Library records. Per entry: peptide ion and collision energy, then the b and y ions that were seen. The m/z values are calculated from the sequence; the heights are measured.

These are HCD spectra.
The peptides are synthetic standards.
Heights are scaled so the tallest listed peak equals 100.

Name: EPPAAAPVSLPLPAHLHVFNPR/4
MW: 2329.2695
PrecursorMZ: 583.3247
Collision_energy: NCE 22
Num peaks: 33
227.1026 1 b2
267.1452 1 y4++
272.1717 1 y2
385.2088 1 y6++
386.2146 1 y3
396.5526 1 y10+++
466.2296 1 b5
466.5982 35 y12+++
504.2929 5 y13+++
510.2803 1 y8++
533.3036 1 y14+++
537.2667 5 b6
545.7989 1 y9++
566.3264 1 y15+++
594.3253 28 y10++
598.6773 11 y16+++
622.3563 6 y17+++
632.3515 1 y5
634.3195 1 b7
646.0354 1 y18+++
650.8673 3 y11++
669.7144 1 y19+++
699.3937 100 y12++
702.0653 14 y20+++
733.3879 2 b8
755.9357 2 y13++
769.4104 1 y6
799.4517 8 y14++
820.4199 8 b9
848.9859 1 y15++
897.5123 2 y16++
933.5040 4 b10
1187.6432 1 y10

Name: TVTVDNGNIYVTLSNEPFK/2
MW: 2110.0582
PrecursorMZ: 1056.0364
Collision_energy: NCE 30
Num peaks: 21
147.1128 10 y1
201.1234 62 b2
294.1812 6 y2
302.1711 46 b3
391.2340 66 y3
516.2664 9 b5
520.2766 9 y4
634.3195 17 y5
687.3308 6 b7
721.3515 54 y6
801.3737 4 b8
834.4356 28 y7
914.4578 13 b9
935.4833 86 y8
1034.5516 48 y9
1197.6150 100 y10
1310.6991 22 y11
1424.7421 13 y12
1481.7634 22 y13
1595.8064 11 y14
1710.8334 17 y15

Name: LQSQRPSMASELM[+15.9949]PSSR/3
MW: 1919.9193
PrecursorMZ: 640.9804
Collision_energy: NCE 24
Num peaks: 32
175.1190 5 y1
223.6215 2 y4++
242.1499 21 b2
262.1510 7 y2
297.1392 2 y5++
353.6812 6 y6++
446.2358 39 y4
461.7186 3 y8++
464.7371 4 b8++
497.2371 3 y9++
500.2556 8 b9++
543.7717 5 b10++
593.2712 31 y5
608.2930 23 b11++
613.3416 2 b5
654.7997 4 y12++
664.8350 17 b12++
706.3552 15 y6
732.8503 6 y13++
738.3527 10 b13++
796.8796 6 y14++
830.3951 8 b15++
835.3978 14 y7
840.3956 100 y15++
904.4249 11 y16++
922.4299 7 y8
928.4669 3 b8
993.4670 3 y9
999.5040 4 b9
1086.5360 4 b10
1215.5786 4 b11
1328.6627 2 b12

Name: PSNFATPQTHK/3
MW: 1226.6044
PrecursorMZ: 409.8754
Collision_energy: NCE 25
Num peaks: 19
147.1128 6 y1
185.0921 5 b2
284.1717 7 y2
299.1350 15 b3
305.6690 68 y5++
356.1928 10 y6++
385.2194 11 y3
446.2034 45 b4
465.2456 3 y8++
513.2780 11 y4
517.2405 44 b5
522.2671 3 y9++
541.2567 3 b10++
565.7831 9 y10++
610.3307 100 y5
618.2882 7 b6
711.3784 13 y6
782.4155 6 y7
929.4839 2 y8

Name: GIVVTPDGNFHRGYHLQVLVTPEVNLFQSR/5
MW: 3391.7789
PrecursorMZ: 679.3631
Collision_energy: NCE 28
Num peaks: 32
171.1128 36 b2
175.1190 7 y1
262.1510 10 y2
269.1426 4 y4++
270.1812 43 b3
369.2496 8 b4
382.7061 3 y6++
390.2096 26 y3
470.2973 8 b5
537.2780 100 y4
545.2880 14 y9++
569.2880 2 b11++
595.8118 2 y10++
645.3461 3 y11++
650.3621 35 y5
664.3464 2 b18+++
764.4050 55 y6
853.4414 2 b9
863.4734 16 y7
885.4698 1 y22+++
904.4770 5 y23+++
946.4818 5 b17++
992.5160 4 y8
996.0159 7 b18++
1052.5580 6 b19++
1073.5630 5 b29+++
1089.5687 15 y9
1102.0922 6 b20++
1152.6160 4 b21++
1190.6165 4 y10
1265.6637 5 b23++
1289.6848 2 y11

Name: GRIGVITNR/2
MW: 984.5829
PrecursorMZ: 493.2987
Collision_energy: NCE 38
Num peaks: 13
175.1190 100 y1
214.1299 23 b2
289.1619 7 y2
327.2139 5 b3
390.2096 16 y3
483.3038 40 b5
503.2936 33 y4
596.3879 24 b6
602.3621 18 y5
659.3835 91 y6
697.4355 8 b7
772.4676 54 y7
811.4785 21 b8